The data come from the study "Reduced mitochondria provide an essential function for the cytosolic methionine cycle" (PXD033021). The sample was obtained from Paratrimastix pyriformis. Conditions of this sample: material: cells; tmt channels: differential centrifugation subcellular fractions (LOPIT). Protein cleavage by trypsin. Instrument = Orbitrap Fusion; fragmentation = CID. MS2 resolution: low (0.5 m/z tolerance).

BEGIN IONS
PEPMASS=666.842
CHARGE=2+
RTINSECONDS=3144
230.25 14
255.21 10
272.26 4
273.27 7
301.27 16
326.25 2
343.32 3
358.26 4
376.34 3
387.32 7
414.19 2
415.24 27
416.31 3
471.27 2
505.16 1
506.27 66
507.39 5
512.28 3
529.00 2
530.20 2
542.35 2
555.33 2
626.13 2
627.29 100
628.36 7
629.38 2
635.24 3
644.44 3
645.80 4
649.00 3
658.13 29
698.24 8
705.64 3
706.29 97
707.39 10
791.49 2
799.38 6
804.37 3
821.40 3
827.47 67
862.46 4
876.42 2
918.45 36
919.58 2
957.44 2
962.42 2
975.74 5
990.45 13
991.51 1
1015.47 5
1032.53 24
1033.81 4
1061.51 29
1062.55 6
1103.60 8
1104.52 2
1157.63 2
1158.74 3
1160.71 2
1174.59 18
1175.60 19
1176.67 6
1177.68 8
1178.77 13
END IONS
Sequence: (tmt)-ANPDAEYAPR
How sure: confident
Chemical formula: C55[13C]4H90N15[15N]O19
Calculated mass: 1331.6673 Da
Bond coverage: 8 of 9
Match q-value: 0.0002
Stretches of unproven order: P9-R10
Peak labels:
m/z 255.21: y2-NH3
m/z 272.26: y2
m/z 273.27: a1
m/z 301.27: b1
m/z 343.32: y3
m/z 387.32: a2
m/z 415.24: b2
m/z 416.31: b2+i
m/z 506.27: y4
m/z 507.39: y4+i
m/z 512.28: b3
m/z 627.29: b4
m/z 628.36: b4+i
m/z 635.24: y5
m/z 658.13: parent-H2O(2+)
m/z 698.24: b5
m/z 706.29: y6
m/z 707.39: y6+i
m/z 799.38: a6
m/z 804.37: y7-NH3
m/z 821.40: y7
m/z 827.47: b6
m/z 918.45: y8
m/z 919.58: y8+i
m/z 990.45: b7
m/z 991.51: b7+i
m/z 1015.47: y9-NH3
m/z 1032.53: y9
m/z 1061.51: b8
m/z 1062.55: b8+i